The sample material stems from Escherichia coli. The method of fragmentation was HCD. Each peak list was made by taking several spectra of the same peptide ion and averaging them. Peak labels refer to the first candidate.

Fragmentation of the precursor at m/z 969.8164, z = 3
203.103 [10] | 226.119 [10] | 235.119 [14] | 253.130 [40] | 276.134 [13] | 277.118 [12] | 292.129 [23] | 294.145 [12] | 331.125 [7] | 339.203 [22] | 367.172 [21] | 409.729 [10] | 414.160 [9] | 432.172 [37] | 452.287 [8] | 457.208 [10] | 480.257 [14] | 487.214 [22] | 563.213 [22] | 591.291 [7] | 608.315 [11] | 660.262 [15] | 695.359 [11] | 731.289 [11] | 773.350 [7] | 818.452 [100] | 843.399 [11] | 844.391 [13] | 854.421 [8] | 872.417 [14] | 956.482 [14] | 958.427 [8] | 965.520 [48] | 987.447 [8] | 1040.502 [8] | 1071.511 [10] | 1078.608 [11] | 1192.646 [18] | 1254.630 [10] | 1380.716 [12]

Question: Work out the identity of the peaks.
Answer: 253.130 [y2 +PH]; 367.172 [y3 +N]; 480.257 [y4 +I]; 608.315 [y5 +Q]; 818.452 [y7 +PL]; 409.729 [y7++]; 965.520 [y8 +F]; 1078.608 [y9 +L]; 1192.646 [y10 +N]; 203.103 [b2 +TT]; 432.172 [b4 +ND]; 563.213 [b5 +M]; 660.262 [b6 +P]; 773.350 [b7 +I]; 872.417 [b8 +V]; 987.447 [b9 +D]; 235.119 [y2-H2O]; 591.291 [y5-NH3]; 414.160 [b4-H2O]; 226.119 [int PQ]; 331.125 [int TND]; 339.203 [int PLQ]; 452.287 [int PLQI]; 457.208 [int DMPI]

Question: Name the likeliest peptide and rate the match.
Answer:
- TTNDMPIVDPQGFDALNLFPLQINPH 0.99

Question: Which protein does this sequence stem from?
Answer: Peptidase E (pepE, P0A7C6), residues 132 to 157.

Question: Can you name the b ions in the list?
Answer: b2, b4, b5, b6, b7, b8 and b9.

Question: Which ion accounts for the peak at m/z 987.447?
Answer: The signal at m/z 987.447 corresponds to b9, namely the first 9 residues (TTNDMPIVD), charge 1+.

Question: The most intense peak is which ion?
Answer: The ion y7 accounts for m/z 818.452: the last 7 residues (PLQINPH), charge 1+.